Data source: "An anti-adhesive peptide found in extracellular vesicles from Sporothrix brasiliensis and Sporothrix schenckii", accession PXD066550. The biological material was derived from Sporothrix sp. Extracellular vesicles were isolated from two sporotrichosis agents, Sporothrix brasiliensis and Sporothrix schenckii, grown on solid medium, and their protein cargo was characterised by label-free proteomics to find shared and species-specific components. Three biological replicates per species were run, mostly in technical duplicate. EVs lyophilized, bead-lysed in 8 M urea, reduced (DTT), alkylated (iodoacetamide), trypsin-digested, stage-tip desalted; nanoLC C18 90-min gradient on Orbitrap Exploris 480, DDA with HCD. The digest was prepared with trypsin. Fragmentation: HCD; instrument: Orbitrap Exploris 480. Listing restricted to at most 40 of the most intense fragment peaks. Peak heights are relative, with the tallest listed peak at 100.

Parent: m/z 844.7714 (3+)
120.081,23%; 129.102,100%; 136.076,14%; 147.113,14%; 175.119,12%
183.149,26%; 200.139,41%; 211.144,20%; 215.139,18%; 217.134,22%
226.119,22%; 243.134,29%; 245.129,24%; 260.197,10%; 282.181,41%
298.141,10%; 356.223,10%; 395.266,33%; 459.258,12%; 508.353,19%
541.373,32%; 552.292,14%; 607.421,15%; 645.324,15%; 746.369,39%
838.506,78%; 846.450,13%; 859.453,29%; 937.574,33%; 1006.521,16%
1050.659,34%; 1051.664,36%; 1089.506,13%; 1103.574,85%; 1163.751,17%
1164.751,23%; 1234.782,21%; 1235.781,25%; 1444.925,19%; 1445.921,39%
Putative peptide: IELSSSQQTDINLPFITADASGPK [0.90]
PTMs: none | Molecular formula: C110H178N28O40 | Monoisotopic mass: 2531.2755 Da | Cleavages seen: 9 of 23 | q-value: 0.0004 | Order not fixed by the main ion series: I1-E2, L3-D10, I11-L13, A18-D19, A20-P23
Identified fragments: 147.113: y1; 459.258: y5; 645.324: y7; 746.369: y8; 859.453: y9; 1006.521: y10; 1103.574: y11; 552.292: y11(2+); 243.134: b2; 1089.506: b10; 129.102: y1-18; 215.139: a2; 120.081: imm(F)